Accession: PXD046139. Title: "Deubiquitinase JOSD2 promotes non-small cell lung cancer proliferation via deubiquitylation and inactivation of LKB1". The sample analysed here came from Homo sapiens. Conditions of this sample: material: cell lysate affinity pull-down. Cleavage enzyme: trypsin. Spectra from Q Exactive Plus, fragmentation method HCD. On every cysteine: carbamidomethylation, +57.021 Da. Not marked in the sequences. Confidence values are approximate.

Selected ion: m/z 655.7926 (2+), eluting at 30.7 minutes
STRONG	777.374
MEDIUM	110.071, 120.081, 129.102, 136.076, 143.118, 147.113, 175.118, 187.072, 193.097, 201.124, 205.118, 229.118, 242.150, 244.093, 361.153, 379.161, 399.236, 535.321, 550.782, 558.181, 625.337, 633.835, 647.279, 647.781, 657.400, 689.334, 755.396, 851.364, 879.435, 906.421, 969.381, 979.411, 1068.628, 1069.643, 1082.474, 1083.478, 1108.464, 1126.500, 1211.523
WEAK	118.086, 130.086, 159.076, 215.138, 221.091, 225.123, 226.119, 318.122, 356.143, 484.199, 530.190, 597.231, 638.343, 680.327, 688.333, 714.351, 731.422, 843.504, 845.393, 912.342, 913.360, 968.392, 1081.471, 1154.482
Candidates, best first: {"RLEWEMMCR": "90%"}
Theoretical neutral mass: 1309.5730 Da; Bonds covered: 5 of 8; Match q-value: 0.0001; From protein: RRP15-like protein (RRP15, Q9Y3B9); Protein positions: 139-147; Precursor neutral mass: 1309.571 Da
Labelled peaks: 647.781: precursor-NH3^2+i | 647.279: precursor-NH3^2 | 175.118: y1 | 399.236: b3 | 1154.482: y8 | 597.231: y4 | 318.122: y2-NH3 | 714.351: b5 | 912.342: y6 | 845.393: b6